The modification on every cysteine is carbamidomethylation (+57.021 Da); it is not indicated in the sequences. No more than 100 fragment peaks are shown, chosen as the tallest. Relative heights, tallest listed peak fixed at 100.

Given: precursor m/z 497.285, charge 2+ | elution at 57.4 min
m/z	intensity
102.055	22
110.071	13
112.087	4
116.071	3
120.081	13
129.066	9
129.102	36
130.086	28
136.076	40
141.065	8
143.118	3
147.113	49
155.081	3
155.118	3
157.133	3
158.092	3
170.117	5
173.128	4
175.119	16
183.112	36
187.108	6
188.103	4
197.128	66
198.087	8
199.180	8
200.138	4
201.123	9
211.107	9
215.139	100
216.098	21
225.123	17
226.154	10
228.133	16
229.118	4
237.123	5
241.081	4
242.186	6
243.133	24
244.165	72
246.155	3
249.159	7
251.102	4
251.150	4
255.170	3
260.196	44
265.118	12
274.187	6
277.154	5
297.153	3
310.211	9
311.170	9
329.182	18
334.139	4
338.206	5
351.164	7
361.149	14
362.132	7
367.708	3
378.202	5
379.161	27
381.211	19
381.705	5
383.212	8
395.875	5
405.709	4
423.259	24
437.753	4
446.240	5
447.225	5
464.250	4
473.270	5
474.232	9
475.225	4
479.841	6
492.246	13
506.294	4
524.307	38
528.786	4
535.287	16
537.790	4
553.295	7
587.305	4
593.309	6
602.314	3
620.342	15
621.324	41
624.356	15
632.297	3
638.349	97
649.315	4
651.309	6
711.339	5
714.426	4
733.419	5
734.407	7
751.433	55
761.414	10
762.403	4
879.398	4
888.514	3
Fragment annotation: 102.06 is a1, 129.10 is y1-H2O, 130.09 is y1-NH3, 136.08 is immonium Y, 147.11 is y1, 188.10 is int. NT-CO, 198.09 is int. NT-H2O, 200.14 is int. IN-CO, 215.14 is a2, 216.10 is int. NT, 225.12 is b2-H2O, 228.13 is int. IN, 237.12 is int. TY-CO, 242.19 is y2-H2O, 243.13 is b2, 249.16 is int. YL-CO, 260.20 is y2, 265.12 is int. TY, 277.15 is int. YL, 311.17 is int. INT-H2O, 329.18 is int. INT, 338.21 is b3-H2O, 361.15 is int. NTY-H2O, 367.71 is y6-NH3^2, 378.20 is int. TYL, 379.16 is int. NTY, 423.26 is y3, 492.25 is int. INTY, 506.29 is y4-H2O, 524.31 is y4, 553.30 is b5-H2O, 620.34 is y5-H2O, 621.32 is y5-NH3, 638.35 is y5, 733.42 is y6-H2O, 734.41 is y6-NH3, 751.43 is y6
Peptide: ELINTYLK [99%]
Mods: none
Elemental formula: C46H76N10O14
Calculated monoisotopic mass: 992.5542 Da
Intensity explained: 60%
Observed mass: 992.555 Da
Residues the ladder does not order: E1-L2

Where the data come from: Material from Homo sapiens was analysed. Conditions of this sample: strain: VCaP; material: prostate cancer cell line. Proteins were subjected to digestion with trypsin. Mass spectrometer Q Exactive Plus, fragmentation HCD.